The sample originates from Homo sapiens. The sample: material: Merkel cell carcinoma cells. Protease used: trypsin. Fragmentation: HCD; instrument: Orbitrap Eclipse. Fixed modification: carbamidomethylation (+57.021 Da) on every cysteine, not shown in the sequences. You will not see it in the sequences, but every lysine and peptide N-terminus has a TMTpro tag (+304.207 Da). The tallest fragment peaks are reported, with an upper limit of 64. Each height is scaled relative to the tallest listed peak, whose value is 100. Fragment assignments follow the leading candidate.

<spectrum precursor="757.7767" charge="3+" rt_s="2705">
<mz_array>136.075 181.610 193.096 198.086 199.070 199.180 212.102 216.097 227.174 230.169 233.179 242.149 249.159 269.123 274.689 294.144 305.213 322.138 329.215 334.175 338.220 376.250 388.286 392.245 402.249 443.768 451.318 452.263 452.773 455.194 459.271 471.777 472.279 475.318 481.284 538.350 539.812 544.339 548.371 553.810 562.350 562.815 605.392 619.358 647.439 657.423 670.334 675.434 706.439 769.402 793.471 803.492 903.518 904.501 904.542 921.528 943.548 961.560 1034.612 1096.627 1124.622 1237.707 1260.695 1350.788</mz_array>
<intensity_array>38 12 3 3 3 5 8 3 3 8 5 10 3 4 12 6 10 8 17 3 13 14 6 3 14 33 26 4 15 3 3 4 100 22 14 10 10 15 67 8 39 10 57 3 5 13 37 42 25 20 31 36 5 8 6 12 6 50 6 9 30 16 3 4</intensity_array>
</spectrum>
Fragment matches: y1 +K (451.318) | y2 +P (548.371) | y2^2 (274.689) | y3 +G (605.392) | y4 +T (706.439) | y5 +S (793.471) | y6 +Q (921.528) | y7 +I (1034.612) | b1 +A (376.250) | b2 +V (475.318) | b3 +S (562.350) | b4 +I (675.434) | b5 +Q (803.492) | b6 +T (904.542) | b7 +G (961.560) | b8 +Y (1124.622) | b9 +L (1237.707) | b10 +I (1350.788) | y6-H2O (903.518) | y6-NH3 (904.501) | y6-H2O^2 (452.263) | b3-H2O (544.339) | b4-H2O (657.423) | b7-H2O (943.548) | a4 (647.439) | a8 (1096.627) | int QS-H2O (198.086) | int LI-CO (199.180) | int QS (216.097) | int LI (227.174) | int IQ (242.149) | int TGY (322.138) | int GYL (334.175) | imm. Y (136.075) | intact tag (305.213)
Assignment: AVSIQTGYLIQSTGPK
Assignment confidence: 0.99
Modified residues: only the fixed ones
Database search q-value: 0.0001
Protein: START domain-containing protein 10 (STARD10, Q9Y365)
Position in protein: 164-179
Observed mass: 2270.308 Da